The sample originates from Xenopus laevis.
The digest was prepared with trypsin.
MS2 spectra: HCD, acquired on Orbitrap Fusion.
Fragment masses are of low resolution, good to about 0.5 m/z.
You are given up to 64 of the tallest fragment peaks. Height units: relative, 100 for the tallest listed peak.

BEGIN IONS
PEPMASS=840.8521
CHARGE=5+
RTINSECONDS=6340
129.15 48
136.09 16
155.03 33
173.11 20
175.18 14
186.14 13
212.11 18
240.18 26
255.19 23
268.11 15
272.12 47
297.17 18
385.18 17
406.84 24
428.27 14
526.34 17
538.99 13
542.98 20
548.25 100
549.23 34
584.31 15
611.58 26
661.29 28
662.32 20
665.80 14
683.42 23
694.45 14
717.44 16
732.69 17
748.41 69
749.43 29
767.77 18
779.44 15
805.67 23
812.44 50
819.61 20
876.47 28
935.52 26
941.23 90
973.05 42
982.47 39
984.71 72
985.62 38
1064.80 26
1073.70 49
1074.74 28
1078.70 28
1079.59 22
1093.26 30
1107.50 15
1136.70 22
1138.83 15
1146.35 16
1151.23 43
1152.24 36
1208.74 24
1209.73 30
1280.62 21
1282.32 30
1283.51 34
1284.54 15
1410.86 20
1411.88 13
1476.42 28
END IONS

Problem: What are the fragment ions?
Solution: {"y1 +R": 175.18, "y2 +P": 272.12, "y3 +I": 385.18, "y4 +Y": 548.25, "y5 +I": 661.29, "y6 +S": 748.41, "y7 +Q": 876.47, "y9 +TT": 1078.70, "y11 +SD": 1280.62, "y20(2+)": 1151.23, "y20(3+)": 767.77, "y21(2+) +D": 1208.74, "y22(2+) +F": 1282.32, "y25(2+) +GSI": 1410.86, "y26(2+) +M": 1476.42, "y26(3+)": 984.71, "y29(3+) +PGI": 1073.70, "b6": 584.31, "b7 +V": 683.42, "b8 +E": 812.44, "b8(2+)": 406.84, "b10 +LG": 982.47, "b12 +PG": 1136.70, "b17(2+)": 819.61, "y2-17": 255.19, "imm. Y": 136.09, "y4 M+1": 549.23, "y6 M+1": 749.43}

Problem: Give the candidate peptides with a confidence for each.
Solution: TGKPLSVELGPGIMGSIFDGIQRPLKDISDTTQSIYIPR
Confidence: secure
Alternatives: nothing close